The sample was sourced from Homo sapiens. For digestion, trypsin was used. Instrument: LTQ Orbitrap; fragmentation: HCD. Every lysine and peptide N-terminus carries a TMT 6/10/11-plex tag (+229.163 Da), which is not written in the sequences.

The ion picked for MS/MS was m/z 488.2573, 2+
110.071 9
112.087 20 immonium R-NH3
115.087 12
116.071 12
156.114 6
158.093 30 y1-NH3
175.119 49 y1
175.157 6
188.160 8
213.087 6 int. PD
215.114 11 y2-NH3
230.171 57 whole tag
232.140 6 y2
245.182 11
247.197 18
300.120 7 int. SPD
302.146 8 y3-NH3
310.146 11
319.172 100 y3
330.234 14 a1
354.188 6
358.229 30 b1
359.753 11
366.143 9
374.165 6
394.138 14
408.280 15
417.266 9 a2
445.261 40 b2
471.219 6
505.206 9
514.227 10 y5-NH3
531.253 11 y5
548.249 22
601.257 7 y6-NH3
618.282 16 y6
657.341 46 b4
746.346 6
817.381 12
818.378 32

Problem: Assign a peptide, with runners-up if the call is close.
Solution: QSPDSGR, 0.98